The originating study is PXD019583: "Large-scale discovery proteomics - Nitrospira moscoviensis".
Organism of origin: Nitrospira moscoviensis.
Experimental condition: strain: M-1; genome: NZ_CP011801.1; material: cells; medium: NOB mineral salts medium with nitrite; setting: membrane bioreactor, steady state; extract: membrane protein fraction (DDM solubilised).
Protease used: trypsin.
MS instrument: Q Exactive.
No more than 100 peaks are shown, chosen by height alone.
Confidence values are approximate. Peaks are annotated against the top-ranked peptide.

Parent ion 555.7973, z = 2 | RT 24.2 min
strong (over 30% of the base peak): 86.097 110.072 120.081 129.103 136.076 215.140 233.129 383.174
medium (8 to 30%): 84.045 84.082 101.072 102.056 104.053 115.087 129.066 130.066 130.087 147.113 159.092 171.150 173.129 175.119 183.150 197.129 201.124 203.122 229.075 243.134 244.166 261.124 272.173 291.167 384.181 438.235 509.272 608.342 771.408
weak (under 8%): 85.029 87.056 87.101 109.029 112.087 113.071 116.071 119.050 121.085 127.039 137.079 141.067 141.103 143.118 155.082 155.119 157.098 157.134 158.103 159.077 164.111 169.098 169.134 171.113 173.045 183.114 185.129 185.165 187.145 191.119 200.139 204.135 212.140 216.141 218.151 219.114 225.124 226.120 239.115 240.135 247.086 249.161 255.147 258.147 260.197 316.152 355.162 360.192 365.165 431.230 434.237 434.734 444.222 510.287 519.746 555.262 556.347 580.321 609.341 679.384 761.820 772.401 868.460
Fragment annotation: y1 at 147.11, y2 at 204.14, y3 at 291.17, y4 at 438.24, y5 at 509.27, y6 at 608.34, y7 at 771.41, y8 at 868.46, y8++ at 434.73, b2 at 243.13, y1-H2O at 129.10, y1-NH3 at 130.09, b2-H2O at 225.12, a1 at 102.06, a2 at 215.14, int(PYV) at 360.19, int(PYVA) at 431.23, immonium E-H2O at 84.05, immonium K-NH3 at 84.08, immonium L/I at 86.10, immonium F at 120.08, immonium Y at 136.08, immonium L/I isotope at 87.10, immonium F isotope at 121.09, immonium Y isotope at 137.08, a2 isotope at 216.14, y6 isotope at 609.34
Leading candidate: EIPYVAFSGK (0.99)
Formula: C53H79N11O15
Calculated mass: 1109.5757 Da
Cleavages seen: 8 of 9
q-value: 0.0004
Species: Nitrospira moscoviensis
Precursor neutral mass: 1109.580 Da
Stretches of unproven order: E1-I2